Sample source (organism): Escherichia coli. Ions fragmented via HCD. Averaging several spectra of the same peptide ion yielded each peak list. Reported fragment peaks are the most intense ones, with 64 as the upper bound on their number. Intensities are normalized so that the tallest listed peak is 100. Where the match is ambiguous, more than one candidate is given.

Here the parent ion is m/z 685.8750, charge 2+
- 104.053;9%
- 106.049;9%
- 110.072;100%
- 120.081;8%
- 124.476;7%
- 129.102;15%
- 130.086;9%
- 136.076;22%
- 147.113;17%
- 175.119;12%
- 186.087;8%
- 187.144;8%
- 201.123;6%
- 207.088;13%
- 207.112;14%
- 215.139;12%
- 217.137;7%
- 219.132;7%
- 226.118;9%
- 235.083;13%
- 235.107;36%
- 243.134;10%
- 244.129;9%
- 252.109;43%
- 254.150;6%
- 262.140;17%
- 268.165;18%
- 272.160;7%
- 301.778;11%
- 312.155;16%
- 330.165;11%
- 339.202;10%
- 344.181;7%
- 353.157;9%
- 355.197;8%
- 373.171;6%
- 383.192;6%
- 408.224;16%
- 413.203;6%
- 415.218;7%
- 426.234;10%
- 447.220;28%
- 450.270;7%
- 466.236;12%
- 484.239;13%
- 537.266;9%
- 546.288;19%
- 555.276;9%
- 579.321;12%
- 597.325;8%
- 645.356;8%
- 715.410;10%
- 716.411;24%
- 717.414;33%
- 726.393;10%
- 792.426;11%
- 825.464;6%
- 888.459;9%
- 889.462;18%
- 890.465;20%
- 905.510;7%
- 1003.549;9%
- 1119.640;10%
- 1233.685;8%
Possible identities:
  HNTLLFVVGQDK (99%)
Elemental formula: C62H99N17O18
Share of listed intensity explained: 46%
Bond coverage: 10 of 11
Protein match: Lipopolysaccharide glucosyltransferase WaaG (waaG, P25740)
Position in protein: 227-238
Organism: Escherichia coli
Residues the ladder does not order: G9-Q10
Peak identities:
mz,ion
110.072,imm. H
120.081,imm. F
129.102,y1-H2O+
130.086,y1-NH3+
147.113,y1+
186.087,internal-GQ
187.144,internal-TL-CO
215.139,internal-TL
235.083,b2-NH3+
244.129,y2-H2O+
252.109,b2+
262.140,y2+
353.157,b3+
373.171,y3-NH3+
447.220,y4+
466.236,b4+
546.288,y5+
579.321,b5+
645.356,y6+
726.393,b6+
792.426,y7+
825.464,b7+
905.510,y8+
1119.640,y10+
1233.685,y11+